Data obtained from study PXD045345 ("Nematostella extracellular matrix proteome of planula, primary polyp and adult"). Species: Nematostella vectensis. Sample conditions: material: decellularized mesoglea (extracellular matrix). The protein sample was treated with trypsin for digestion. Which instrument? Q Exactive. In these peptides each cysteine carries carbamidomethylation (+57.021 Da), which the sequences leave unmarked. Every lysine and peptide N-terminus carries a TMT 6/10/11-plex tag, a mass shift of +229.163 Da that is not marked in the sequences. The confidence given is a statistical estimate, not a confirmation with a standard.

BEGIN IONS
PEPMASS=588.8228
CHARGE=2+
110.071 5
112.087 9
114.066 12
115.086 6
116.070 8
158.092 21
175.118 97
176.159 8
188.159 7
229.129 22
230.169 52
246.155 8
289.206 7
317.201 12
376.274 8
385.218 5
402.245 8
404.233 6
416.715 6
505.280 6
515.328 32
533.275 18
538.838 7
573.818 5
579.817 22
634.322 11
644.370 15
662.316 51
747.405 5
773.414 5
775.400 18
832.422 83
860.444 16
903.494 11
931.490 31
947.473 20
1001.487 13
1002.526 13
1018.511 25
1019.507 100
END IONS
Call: SSEELGVAR (confident, 99%)
Formula: C46[13C]4H86N13[15N]O18
Intensity explained: 72%
Bond coverage: 8 of 8
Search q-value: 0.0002
Organism: Nematostella vectensis
What each peak is: y1 175.12, y2 246.16, y4 402.25, y5 515.33, y6 644.37, y7 773.41, y8 860.44, b1 317.20, b2 404.23, b3 533.28, b4 662.32, b5 775.40, b6 832.42, b7 931.49, b8 1002.53, y1-NH3 158.09, y2-NH3 229.13, y4-NH3 385.22, a1 289.21, a3 505.28, a4 634.32, a5 747.41, a7 903.49, parent-H2O^2+ 579.82, imm. R-NH3 112.09, whole tag 230.17